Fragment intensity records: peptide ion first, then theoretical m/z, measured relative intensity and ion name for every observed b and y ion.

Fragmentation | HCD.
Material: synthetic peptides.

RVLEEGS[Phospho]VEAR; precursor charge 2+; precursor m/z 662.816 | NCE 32
175.119;32 y1,
246.156;100 y2,
256.177;3 b2,
369.261;4 b3,
375.199;9 y3,
474.267;18 y4,
498.303;16 b4,
627.346;11 b5,
684.367;5 b6,
1079.477;6 b9

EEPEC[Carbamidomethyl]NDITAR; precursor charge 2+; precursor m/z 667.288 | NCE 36
175.119;21 y1,
246.156;10 y2,
259.092;10 b2,
347.204;28 y3,
425.198;2 y7²⁺,
460.288;42 y4,
538.245;46 y9²⁺,
575.315;23 y5,
689.358;35 y6,
849.388;100 y7,
978.431;66 y8,
1075.484;55 y9

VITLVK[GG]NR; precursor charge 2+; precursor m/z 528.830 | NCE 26
175.119;2 y1,
213.160;28 b2,
289.162;6 y2,
314.207;15 b3,
315.688;3 y4²⁺,
372.230;3 y5²⁺,
422.754;22 y6²⁺,
427.292;5 b4,
479.296;6 y7²⁺,
526.360;3 b5,
531.300;25 y3,
630.368;35 y4,
743.452;21 y5,
768.498;1 b6,
844.500;100 y6,
957.584;3 y7

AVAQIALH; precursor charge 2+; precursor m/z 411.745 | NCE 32
156.077;100 y1,
171.113;51 b2,
242.150;8 b3,
269.161;37 y2,
340.198;31 y3,
453.282;31 y4,
483.293;1 b5,
581.341;5 y5,
652.378;34 y6

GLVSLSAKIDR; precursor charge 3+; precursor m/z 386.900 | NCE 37
171.113;20 b2,
175.119;63 y1,
266.166;9 y4²⁺,
270.181;1 b3,
290.146;10 y2,
301.685;7 y5²⁺,
345.201;24 y6²⁺,
357.213;2 b4,
401.743;7 y7²⁺,
403.230;33 y3,
445.259;12 y8²⁺,
531.325;30 y4,
602.362;32 y5,
628.366;1 b7,
689.394;100 y6,
802.478;17 y7,
889.510;18 y8

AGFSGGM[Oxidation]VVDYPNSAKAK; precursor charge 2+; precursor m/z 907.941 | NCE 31
147.113;6 y1,
218.150;15 y2,
276.134;10 b3,
346.245;18 y3,
363.166;7 b4,
417.282;9 y4,
420.188;9 b5,
504.314;10 y5,
546.788;4 y10²⁺,
618.357;7 y6,
624.245;16 b7,
669.840;3 y12²⁺,
715.410;100 y7,
723.313;19 b8,
726.861;8 y14²⁺,
770.377;15 y15²⁺,
822.381;10 b9,
843.911;8 y16²⁺,
872.422;4 y17²⁺,
878.473;82 y8,
937.408;9 b10,
993.500;73 y9,
1092.568;75 y10,
1100.472;8 b11,
1191.637;38 y11,
1338.672;4 y12,
1395.694;6 y13,
1452.715;10 y14,
1539.747;6 y15

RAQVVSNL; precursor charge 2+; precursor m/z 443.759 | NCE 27
132.102;20 y1,
228.140;10 b4²⁺,
246.145;17 y2,
277.674;18 b5²⁺,
321.190;11 b6²⁺,
333.177;12 y3,
356.204;21 b3,
378.212;1 b7²⁺,
432.245;3 y4,
455.272;100 b4,
531.314;1 y5,
554.341;98 b5,
641.373;42 b6,
755.416;67 b7

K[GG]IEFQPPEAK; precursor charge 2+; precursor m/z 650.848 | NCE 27
147.113;10 y1,
218.150;12 y2,
356.229;18 b2,
444.245;9 y4,
485.272;16 b3,
541.298;100 y5,
632.340;6 b4,
669.357;8 y6,
760.399;41 b5,
816.425;26 y7,
857.452;4 b6,
945.468;81 y8,
1058.552;14 y9,
1083.547;8 b8,
1154.584;4 b9

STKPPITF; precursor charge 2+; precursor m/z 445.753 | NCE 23
166.086;88 y1,
189.087;20 b2,
256.147;4 b5²⁺,
267.134;100 y2,
312.689;2 b6²⁺,
317.182;5 b3,
363.213;16 b7²⁺,
402.237;2 y7²⁺,
414.235;3 b4,
477.271;1 y4,
511.287;4 b5,
574.324;34 y5,
624.372;88 b6,
702.419;41 y6,
725.419;57 b7,
803.466;4 y7

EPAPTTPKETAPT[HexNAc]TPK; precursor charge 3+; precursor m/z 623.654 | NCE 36
147.113;9 y1,
227.103;2 b2,
244.166;100 y2,
345.213;16 y3,
636.838;4 y10²⁺,
746.393;9 y5,
786.412;2 y13²⁺,
817.430;1 y6,
918.478;1 y7,
1123.563;1 b11,
1272.668;3 y10

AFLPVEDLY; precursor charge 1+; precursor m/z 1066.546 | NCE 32
182.081;15 y1,
219.113;100 b2,
295.165;20 y2,
332.197;38 b3,
429.250;23 b4,
528.318;6 b5,
539.235;9 y4,
657.361;7 b6,
735.356;78 y6,
772.388;18 b7,
848.440;13 y7